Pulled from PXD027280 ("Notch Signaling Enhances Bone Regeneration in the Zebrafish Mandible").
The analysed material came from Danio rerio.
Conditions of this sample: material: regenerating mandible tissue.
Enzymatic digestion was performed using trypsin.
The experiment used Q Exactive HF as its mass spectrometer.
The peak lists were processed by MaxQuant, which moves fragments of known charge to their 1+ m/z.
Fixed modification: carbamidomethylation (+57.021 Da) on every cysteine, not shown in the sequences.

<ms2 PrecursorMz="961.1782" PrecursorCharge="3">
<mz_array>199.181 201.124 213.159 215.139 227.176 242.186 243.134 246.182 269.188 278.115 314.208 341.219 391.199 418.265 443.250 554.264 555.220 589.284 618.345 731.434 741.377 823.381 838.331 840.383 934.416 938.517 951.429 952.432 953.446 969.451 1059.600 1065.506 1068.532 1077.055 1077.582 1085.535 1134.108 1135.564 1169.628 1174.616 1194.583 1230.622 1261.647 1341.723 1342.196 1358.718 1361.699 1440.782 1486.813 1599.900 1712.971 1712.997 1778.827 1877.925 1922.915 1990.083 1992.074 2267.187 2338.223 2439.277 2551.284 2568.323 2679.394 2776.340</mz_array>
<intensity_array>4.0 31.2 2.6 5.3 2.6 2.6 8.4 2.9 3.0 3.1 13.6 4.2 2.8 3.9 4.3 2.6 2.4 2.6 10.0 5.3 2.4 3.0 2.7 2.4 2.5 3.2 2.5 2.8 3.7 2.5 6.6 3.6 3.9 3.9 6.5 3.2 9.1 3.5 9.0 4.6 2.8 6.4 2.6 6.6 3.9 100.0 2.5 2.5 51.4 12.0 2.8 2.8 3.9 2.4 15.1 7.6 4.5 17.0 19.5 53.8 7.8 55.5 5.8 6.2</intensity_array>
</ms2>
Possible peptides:
  SLIETANYNYIIKPSDSGALIAEATVK (0.99)
Modifications: none
Elemental formula: C129H209N31O43
Theoretical neutral mass: 2880.5121 Da
Precursor error: +0.2 ppm
Intensity explained: 79%
Cleavages seen: 18 of 26
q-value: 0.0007
Protein's organism: Danio rerio
Observed mass: 2880.513 Da
Identified fragments:
| m/z | ion |
|---|---|
| 1358.718 | y14 |
| 2568.323 | y24 |
| 2439.277 | y23 |
| 1486.813 | y15 |
| 201.124 | b2 |
| 2338.223 | y22 |
| 2267.187 | y21 |
| 314.208 | b3 |
| 1599.900 | y16 |
| 618.345 | y6 |
| 1134.108 | y21(2+) |
| 1169.628 | y22(2+) |
| 243.134 | IE internal |
| 2551.284 | y24-NH3 |
| 1990.083 | y19 |
| 1059.600 | y11 |
| 215.139 | IE-CO internal |
| 731.434 | y7 |
| 1174.616 | y12 |
| 443.250 | b4 |
| 199.181 | LI-CO internal |
| 418.265 | y4 |
| 938.517 | y18(2+) |
| 278.115 | NY internal |
| 246.182 | y2 |
| 391.199 | NYI internal |
| 1712.971 | y17 |
| 242.186 | IK internal |
| 1261.647 | y13 |
| 227.176 | LI internal |
| 554.264 | YNYI internal |
| 555.220 | NYNY internal |